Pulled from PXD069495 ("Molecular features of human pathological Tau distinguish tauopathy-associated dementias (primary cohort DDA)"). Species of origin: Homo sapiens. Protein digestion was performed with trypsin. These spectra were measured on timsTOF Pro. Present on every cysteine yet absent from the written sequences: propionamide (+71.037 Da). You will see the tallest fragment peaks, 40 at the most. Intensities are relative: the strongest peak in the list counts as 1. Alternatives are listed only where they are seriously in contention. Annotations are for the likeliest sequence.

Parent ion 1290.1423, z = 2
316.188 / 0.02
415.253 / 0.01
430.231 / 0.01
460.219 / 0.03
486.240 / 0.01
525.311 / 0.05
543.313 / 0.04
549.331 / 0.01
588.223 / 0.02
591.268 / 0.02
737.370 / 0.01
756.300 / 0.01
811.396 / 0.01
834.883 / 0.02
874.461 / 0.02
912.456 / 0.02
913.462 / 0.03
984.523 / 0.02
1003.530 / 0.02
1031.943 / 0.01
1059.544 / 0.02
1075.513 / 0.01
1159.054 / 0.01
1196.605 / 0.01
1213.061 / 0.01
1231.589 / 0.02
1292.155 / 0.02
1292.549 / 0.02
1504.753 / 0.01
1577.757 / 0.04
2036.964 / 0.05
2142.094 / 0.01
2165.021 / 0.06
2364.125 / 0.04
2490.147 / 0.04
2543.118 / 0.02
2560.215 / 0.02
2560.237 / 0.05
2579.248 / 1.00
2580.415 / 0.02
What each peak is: 912.46 y8; 1075.51 y9 +Y; 1577.76 y13; 2036.96 y17; 2165.02 y18 +Q; 316.19 b3 +TLT; 415.25 b4 +V; 543.31 b5 +Q; 874.46 b8 +PAY; 1504.75 b13; 460.22 QPAY internal
Candidates, best first:
1) TLTVQPAYQPEYLYTGGFDFLR - 90%
Modifications: none | Elemental formula: C122H175N27O35 | Calculated monoisotopic mass: 2578.2744 Da | Precursor error: -1.7 ppm | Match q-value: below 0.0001 | Protein's organism: Homo sapiens | Observed mass: 2578.270 Da